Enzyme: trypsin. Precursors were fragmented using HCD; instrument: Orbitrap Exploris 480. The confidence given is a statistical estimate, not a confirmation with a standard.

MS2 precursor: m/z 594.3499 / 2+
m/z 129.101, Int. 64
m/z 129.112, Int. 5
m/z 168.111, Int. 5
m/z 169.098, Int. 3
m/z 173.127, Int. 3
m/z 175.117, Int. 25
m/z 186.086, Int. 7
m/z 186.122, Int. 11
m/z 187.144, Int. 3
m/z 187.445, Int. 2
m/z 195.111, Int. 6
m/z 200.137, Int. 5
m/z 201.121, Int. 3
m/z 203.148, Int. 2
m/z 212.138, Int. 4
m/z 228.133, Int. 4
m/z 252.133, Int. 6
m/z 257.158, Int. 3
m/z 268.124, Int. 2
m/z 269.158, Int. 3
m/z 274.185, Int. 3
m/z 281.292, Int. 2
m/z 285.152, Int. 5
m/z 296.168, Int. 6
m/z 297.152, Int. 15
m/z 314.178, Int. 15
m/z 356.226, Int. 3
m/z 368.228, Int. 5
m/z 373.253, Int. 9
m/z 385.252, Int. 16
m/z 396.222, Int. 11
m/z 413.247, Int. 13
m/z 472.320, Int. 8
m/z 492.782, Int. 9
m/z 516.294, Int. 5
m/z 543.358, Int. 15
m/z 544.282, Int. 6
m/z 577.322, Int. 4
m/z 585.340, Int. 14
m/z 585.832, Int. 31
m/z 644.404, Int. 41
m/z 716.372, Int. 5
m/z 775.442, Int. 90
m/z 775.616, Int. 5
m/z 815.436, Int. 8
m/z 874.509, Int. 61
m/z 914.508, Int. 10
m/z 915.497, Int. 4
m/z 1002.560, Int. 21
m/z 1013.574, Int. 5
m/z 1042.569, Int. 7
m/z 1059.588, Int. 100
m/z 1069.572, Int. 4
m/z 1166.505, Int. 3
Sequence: KGQVMTAVVVR - confident
Error: -0.3 ppm
Matched intensity: 83%
Order not fixed by the main ion series: none
Fragment ions: imm R 129.112, b2-H2O+ 168.111, b2-NH3+ 169.098, y1+ 175.117, internal GQ 186.086, b2+ 186.122, internal QV-CO 200.137, internal QV 228.133, y2-NH3+ 257.158, y2+ 274.185, internal GQV 285.152, b3-H2O+ 296.168, b3-NH3+ 297.152, b3+ 314.178, y3-NH3+ 356.226, y3+ 373.253, a4+ 385.252, b4-NH3+ 396.222, b4+ 413.247, y4+ 472.320, y9-H2O++ 492.782, a5+ 516.294, y5+ 543.358, b5+ 544.282, precursor-H2O++ 585.340, precursor-NH3++ 585.832, y6+ 644.404, b7+ 716.372, y7+ 775.442, b8+ 815.436, y8+ 874.509, b9+ 914.508, y9+ 1002.560, b10+ 1013.574, y10-NH3+ 1042.569, y10+ 1059.588